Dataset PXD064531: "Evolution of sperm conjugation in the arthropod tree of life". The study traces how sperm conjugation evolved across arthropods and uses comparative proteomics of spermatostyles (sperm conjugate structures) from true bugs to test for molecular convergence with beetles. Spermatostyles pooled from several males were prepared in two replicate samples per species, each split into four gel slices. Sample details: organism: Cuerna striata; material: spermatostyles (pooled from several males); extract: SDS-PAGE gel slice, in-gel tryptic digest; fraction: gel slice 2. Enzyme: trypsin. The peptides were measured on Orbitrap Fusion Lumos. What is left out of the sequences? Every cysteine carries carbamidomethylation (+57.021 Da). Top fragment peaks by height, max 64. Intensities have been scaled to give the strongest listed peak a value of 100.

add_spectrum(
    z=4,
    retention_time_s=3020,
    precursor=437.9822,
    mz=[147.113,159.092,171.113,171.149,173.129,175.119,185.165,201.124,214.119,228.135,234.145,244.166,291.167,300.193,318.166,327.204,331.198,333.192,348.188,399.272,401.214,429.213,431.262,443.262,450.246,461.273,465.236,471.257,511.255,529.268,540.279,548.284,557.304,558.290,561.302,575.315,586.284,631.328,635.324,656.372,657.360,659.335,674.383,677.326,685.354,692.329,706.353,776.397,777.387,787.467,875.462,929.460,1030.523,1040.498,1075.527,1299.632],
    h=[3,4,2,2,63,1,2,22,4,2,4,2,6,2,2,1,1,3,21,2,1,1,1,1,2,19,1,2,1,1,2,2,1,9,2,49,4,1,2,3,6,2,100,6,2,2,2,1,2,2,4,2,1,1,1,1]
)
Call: LNQSMEMKIVGNEKK - very likely, 85%
Formula: C73H129N21O24S2
Neutral mass: 1747.900 Da
Order taken from the database: L1-N2, Q3-K8, G11-K14
Peak annotations:
147.113,y1
228.135,b2
557.304,y5-H2O
558.290,y5-NH3
575.315,y5
656.372,y6-H2O
657.360,y6-NH3
674.383,y6
787.467,y7
1075.527,b9